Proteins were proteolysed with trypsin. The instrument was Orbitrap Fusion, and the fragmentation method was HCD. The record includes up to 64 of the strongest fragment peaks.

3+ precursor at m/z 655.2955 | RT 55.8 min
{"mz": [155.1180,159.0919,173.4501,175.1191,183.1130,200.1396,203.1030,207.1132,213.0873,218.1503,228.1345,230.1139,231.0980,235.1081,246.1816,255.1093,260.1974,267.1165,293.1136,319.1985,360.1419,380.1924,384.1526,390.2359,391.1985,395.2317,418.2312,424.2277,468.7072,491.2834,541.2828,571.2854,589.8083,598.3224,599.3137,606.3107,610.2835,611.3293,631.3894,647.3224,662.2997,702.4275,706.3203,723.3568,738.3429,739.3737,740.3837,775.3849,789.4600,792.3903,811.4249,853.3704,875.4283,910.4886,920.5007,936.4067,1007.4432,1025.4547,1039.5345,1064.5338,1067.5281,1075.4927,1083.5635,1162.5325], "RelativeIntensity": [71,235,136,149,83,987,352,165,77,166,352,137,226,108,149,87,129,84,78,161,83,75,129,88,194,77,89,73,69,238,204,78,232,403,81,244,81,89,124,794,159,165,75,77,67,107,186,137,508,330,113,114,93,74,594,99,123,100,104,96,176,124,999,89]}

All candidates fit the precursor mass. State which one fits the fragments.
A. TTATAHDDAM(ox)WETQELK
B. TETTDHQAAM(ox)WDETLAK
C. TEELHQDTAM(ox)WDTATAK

Answer: C
The number of matched b and y ions is 2 for A, 2 for B and 12 for C.

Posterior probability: 0.99
What each peak is: immonium W 159.09, y2-H2O 200.14, a2 203.10, b2-H2O 213.09, y2 218.15, b2 231.10, y3 319.20, b3 360.14, int(ELH) 380.19, y4 390.24, b8-H2O 2+ 468.71, y5 491.28, y6 606.31, b5 610.28, b6 738.34, y7 792.39, b7 853.37, y8-CH4SO 875.43, b8-H2O 936.41, b9-H2O 1007.44, b9 1025.45, y11-CH4SO 1162.53
Apparently also in the isolation window: NIYMSASQIKR (2+, m/z 655.85): y1 175.12, b2 228.13, b3 391.20, y5 631.39, y6 702.43, y7 789.46, y8 920.50, y9 1083.56